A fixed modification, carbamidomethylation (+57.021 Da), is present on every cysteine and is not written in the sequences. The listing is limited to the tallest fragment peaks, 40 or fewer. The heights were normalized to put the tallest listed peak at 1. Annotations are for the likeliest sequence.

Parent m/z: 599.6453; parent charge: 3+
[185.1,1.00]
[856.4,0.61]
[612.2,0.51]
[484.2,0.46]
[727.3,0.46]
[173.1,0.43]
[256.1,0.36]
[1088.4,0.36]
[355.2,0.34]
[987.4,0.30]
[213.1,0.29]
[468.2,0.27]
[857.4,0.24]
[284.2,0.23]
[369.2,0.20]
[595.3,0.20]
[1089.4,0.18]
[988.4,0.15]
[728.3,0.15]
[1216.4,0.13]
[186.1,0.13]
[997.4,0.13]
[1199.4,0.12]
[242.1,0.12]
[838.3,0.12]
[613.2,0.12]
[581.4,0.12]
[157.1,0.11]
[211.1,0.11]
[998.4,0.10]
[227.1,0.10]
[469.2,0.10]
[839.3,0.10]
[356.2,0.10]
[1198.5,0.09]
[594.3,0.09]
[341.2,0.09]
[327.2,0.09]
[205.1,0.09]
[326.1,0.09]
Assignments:
185.1 → y1 +R(+10)
157.1 → y2(2+) +Q
484.2 → y4 +GN
612.2 → y5 +Q
727.3 → y6 +D
856.4 → y7 +E
987.4 → y8 +M
1088.4 → y9 +T
1216.4 → y10 +Q
213.1 → b2 +VI
284.2 → b3 +A
355.2 → b4 +A
468.2 → b5 +L
581.4 → b6 +L
595.3 → y5-NH3
838.3 → y7-H2O
1198.5 → y10-H2O
256.1 → a3
327.2 → a4
356.2 → b4+i
469.2 → b5+i
613.2 → y5+i
728.3 → y6+i
857.4 → y7+i
988.4 → y8+i
1089.4 → y9+i
Peptide matches:
1) VIAALLQTMEDQGNQR(+10) (prob. 99%)
Molecular formula: C68[13C]6H127N19[15N]4O26S
Bond coverage: 13 of 15
From protein: Importin-5 (IPO5, O00410)
Species: Homo sapiens
Neutral mass: 1795.914 Da
Residues the ladder does not order: V1-I2, G13-N14

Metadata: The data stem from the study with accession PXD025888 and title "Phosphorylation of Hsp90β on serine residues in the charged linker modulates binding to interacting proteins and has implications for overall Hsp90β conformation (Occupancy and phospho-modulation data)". Sample: Homo sapiens. Spectra were acquired on Orbitrap Fusion. The fragment scans are low resolution (about ±0.5 m/z).